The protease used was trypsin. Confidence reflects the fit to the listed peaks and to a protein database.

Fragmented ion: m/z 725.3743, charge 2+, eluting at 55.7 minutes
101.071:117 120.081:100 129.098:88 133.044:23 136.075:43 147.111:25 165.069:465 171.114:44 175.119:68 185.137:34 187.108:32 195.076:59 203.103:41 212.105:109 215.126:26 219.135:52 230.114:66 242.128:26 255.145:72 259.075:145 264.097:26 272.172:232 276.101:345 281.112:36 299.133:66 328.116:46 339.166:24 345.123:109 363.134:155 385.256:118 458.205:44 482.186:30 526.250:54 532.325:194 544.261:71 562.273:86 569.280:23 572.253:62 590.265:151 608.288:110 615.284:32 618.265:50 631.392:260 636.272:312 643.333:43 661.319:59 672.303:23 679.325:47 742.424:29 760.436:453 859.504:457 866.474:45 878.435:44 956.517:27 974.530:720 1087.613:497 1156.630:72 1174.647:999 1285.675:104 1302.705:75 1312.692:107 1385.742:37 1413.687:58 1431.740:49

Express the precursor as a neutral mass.
Neutral mass: 1448.734 Da; formula: (m/z − 1.00728) × 2.

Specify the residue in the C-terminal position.
Residue: arginine (R).

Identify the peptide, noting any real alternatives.
M(+15.99)QSLDVEVFLPR, 99%

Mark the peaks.
imm Q = 101.071 | imm F = 120.081 | y1 = 175.119 | b2-CH4SO = 212.105 | y2-NH3 = 255.145 | b2-NH3 = 259.075 | y2 = 272.172 | b2 = 276.101 | b3-CH4SO = 299.133 | b3-H2O = 345.123 | b3 = 363.134 | y3 = 385.256 | b4-H2O = 458.205 | y4 = 532.325 | y5 = 631.392 | b6-H2O = 672.303 | y6-H2O = 742.424 | y6 = 760.436 | y7 = 859.504 | y8-H2O = 956.517 | y8 = 974.530 | y9 = 1087.613 | y10-H2O = 1156.630 | y10 = 1174.647 | y11-NH3 = 1285.675 | y11 = 1302.705

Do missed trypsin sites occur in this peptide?
There are none.

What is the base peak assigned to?
For m/z 1174.647, the assignment is y10: the last 10 residues (SLDVEVFLPR), charge 1+.

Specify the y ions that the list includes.
y1, y2, y3, y4, y5, y6, y7, y8, y9, y10 and y11.

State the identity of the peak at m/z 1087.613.
For m/z 1087.613, the assignment is y9: the last 9 residues (LDVEVFLPR), charge 1+.